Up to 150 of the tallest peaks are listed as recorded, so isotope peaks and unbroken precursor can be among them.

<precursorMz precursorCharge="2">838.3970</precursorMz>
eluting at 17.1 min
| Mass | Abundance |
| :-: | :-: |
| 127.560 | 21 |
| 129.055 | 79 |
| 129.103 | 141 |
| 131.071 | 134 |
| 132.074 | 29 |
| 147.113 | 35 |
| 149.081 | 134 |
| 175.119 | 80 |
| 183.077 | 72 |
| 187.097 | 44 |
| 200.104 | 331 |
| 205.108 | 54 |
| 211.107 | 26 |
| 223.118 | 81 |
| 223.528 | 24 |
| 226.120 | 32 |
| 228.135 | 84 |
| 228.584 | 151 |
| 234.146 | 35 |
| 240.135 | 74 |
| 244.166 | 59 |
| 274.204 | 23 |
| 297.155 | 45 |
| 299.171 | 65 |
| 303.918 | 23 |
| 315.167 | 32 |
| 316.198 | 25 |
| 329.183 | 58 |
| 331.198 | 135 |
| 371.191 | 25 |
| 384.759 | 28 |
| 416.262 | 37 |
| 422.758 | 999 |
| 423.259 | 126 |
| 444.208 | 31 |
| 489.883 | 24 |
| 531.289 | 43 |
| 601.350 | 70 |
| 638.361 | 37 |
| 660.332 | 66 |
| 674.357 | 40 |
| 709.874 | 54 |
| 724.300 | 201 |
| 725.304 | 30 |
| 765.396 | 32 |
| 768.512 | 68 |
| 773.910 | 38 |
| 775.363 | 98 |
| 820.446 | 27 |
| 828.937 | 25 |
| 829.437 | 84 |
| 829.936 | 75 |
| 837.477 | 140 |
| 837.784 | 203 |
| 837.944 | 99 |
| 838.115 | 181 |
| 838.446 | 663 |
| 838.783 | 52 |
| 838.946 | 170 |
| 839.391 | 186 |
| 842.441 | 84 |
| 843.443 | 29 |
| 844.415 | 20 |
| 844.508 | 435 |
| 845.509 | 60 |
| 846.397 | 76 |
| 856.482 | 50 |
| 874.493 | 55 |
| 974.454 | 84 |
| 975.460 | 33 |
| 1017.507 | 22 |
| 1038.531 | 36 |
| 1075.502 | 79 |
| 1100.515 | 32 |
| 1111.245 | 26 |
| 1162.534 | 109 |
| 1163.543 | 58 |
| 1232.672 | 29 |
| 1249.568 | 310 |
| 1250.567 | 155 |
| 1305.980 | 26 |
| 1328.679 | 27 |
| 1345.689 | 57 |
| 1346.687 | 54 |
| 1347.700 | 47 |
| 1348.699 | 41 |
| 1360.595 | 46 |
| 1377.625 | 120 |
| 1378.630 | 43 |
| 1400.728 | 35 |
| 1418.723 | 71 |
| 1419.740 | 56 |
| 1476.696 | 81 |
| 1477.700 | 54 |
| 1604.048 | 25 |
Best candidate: AQVQSSTQADEDQIR, 99%
Mods: none
Calculated monoisotopic mass: 1674.7809 Da
Intensity explained: 24%
Bonds covered: 12 of 14
Organism: Homo sapiens
Residues whose order the peaks leave open: A1-Q2, Q13-I14
Labelled peaks:
175.119 → y1
183.077 → b2-NH3
200.104 → b2
297.155 → internal VQS-H2O
299.171 → b3
315.167 → internal VQS
416.262 → y3
531.289 → y4
660.332 → y5
775.363 → y6
846.397 → y7
974.454 → y8
975.460 → y8 13C
1075.502 → y9
1162.534 → y10
1163.543 → y10 13C
1249.568 → y11
1250.567 → y11 13C
1360.595 → y12-NH3
1377.625 → y12
1378.630 → y12 13C
1476.696 → y13
1477.700 → y13 13C

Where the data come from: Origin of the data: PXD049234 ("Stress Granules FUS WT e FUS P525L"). The sample under study is from Homo sapiens. The study characterises the protein content of stress granules in a neural human cell model carrying wild-type FUS or the ALS-linked FUS P525L mutant. Stress granules induced by arsenite were immunoprecipitated through GFP-tagged G3BP1, with beads-only controls, in triplicate. Conditions of this sample: material: stress granule immunoprecipitate; genotype: FUS wild type; treatment: anti-GFP pull-down (GFP-G3BP1); stress: sodium arsenite 0.5 mM. The proteins underwent trypsin digestion. Mass spectrometer: Orbitrap Exploris 480. Fragmentation method: HCD.